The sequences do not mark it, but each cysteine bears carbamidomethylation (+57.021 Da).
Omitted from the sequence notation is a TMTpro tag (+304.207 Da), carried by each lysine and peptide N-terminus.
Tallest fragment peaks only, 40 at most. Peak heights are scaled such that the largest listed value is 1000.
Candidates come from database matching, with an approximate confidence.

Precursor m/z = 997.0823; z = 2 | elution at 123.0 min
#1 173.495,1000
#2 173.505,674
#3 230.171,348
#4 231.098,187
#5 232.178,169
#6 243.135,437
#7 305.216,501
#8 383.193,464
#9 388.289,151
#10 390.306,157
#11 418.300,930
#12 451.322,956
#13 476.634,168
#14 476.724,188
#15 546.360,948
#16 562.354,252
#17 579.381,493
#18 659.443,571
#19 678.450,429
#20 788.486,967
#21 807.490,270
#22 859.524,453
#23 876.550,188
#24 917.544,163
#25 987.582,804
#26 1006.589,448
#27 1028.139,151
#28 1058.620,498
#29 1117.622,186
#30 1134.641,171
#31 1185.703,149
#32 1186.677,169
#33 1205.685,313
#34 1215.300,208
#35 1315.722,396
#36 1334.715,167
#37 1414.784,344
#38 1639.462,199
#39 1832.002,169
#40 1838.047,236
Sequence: LQLEAQAQEVQK
Chance of being right: 0.99
Formula: C75[13C]14H151N19[15N]4O27
Error: -0.0 ppm
Intensity explained: 69%
Taxon: Mus musculus
Interpreted peaks: 243.135 is internal LE, 305.216 is tag ion, 390.306 is a1, 418.300 is b1, 451.322 is y1, 546.360 is b2, 562.354 is y2-NH3, 579.381 is y2, 659.443 is b3, 678.450 is y3, 788.486 is b4, 807.490 is y4, 859.524 is b5, 917.544 is y5-H2O, 987.582 is b6, 1006.589 is y6, 1058.620 is b7, 1117.622 is y7-NH3, 1134.641 is y7, 1186.677 is b8, 1205.685 is y8, 1315.722 is b9, 1414.784 is b10

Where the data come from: Derived from Mus musculus. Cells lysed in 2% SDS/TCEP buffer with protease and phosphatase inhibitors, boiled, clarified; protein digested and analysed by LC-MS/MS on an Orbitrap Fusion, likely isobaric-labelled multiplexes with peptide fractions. Proteins were cut into peptides with trypsin. Fragmentation: HCD; instrument: Orbitrap Fusion.